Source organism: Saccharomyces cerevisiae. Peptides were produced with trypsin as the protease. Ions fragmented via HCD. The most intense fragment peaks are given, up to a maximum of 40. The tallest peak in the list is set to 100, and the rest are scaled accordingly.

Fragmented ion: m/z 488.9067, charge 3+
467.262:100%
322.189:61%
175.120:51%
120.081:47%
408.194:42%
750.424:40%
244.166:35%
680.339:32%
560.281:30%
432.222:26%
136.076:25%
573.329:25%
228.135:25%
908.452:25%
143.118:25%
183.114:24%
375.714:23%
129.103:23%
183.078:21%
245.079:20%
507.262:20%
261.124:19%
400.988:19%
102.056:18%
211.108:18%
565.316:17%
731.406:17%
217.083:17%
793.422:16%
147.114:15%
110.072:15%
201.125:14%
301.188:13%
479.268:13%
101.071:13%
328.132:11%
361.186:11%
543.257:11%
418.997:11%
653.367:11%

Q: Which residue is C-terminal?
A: Arginine, symbol R.

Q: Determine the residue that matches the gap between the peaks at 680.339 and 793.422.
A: Here the gap is 113.083, a match for leucine or isoleucine (L/I) with its residue mass of 113.084.

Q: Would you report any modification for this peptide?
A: No, none.

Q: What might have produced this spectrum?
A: AQDELDIDKDFR - very high, 99%

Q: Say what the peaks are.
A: {"101.071": "immonium Q", "102.056": "immonium E", "120.081": "immonium F", "175.120": "y1", "183.078": "b2-NH3", "322.189": "y2", "565.316": "y4", "680.339": "y5", "793.422": "y6", "908.452": "y7"}

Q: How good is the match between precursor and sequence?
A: The calculated m/z is 488.9037, so the error is +6.2 ppm.

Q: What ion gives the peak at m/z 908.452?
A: m/z 908.452 is assigned as y7, that is, the last 7 residues (DIDKDFR), charge 1+.

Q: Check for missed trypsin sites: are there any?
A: Total missed: 1 (after K9).

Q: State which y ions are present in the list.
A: y1, y2, y4, y5, y6 and y7.